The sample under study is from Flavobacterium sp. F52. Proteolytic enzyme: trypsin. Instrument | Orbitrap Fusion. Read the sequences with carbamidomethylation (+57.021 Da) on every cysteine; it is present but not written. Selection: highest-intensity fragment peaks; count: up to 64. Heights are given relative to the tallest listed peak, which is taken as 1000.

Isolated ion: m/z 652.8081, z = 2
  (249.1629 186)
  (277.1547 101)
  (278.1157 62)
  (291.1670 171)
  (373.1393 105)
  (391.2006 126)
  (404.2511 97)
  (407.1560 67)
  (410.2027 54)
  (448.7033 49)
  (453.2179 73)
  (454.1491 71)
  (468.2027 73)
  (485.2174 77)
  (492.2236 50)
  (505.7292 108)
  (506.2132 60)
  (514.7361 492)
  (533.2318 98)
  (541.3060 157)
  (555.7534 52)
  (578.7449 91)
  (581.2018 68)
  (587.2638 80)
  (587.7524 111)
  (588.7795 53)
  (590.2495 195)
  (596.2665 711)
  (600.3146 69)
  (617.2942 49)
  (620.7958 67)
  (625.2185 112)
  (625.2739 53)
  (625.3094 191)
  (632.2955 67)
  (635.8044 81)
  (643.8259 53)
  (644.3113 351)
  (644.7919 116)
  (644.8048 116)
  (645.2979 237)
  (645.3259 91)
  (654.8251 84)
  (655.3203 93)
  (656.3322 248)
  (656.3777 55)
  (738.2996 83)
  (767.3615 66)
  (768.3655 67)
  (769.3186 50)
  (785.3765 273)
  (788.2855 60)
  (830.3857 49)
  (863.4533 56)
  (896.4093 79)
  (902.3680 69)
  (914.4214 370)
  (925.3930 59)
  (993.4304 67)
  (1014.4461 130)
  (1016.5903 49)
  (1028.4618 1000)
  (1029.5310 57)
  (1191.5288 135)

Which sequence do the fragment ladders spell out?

The neutral mass calculated from the precursor m/z 652.8081 and charge 2+ is 1303.602 Da.

y series (read from the C-terminus; start 19.018, water plus a proton):
y 291.1670: +272.1492 = a gap that this step does not resolve
y 404.2511: +113.0841 = L/I
y 541.3060: +137.0549 = H
y 656.3322: +115.0262 = D
y 785.3765: +129.0443 = E
y 914.4214: +129.0449 = E
y 1028.4618: +114.0404 = N
y 1191.5288: +163.0670 = Y
Interval from the last y ion to the full peptide (MH+): 113.08 = L/I

b series from the N-terminal end, starting value H+ (1.007):
b2 277.1547: +276.1474 = a gap that may be L/I + Y (this step gives no order)
b3 391.2006: +114.0459 = N
b 1014.4461: +623.2455 = a gap that this step does not resolve
How far from the last b ion to MH+ minus water? 272.15 = a gap that this step does not resolve

Together the steps give LYNEEDHL[272.1492], with each open stretch written as its mass. Each L may be isoleucine.

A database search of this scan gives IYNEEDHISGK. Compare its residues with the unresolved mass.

The gap of 272.1492 is SGK, calculated 272.148.
The whole peptide comes to 1303.604 Da, against 1303.602 measured.

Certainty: 99%
Fragment annotation: 249.1629: a2, 277.1547: b2, 278.1157: internal YN, 291.1670: y3, 391.2006: b3, 404.2511: y4, 407.1560: internal YNE, 448.7033: y8-H2O²⁺, 505.7292: y9-H2O²⁺, 514.7361: y9²⁺, 541.3060: y5, 587.2638: y10-H2O²⁺, 587.7524: y10-NH3²⁺, 596.2665: y10²⁺, 656.3322: y6, 767.3615: y7-H2O, 785.3765: y7, 896.4093: y8-H2O, 914.4214: y8, 1014.4461: b8, 1028.4618: y9, 1191.5288: y10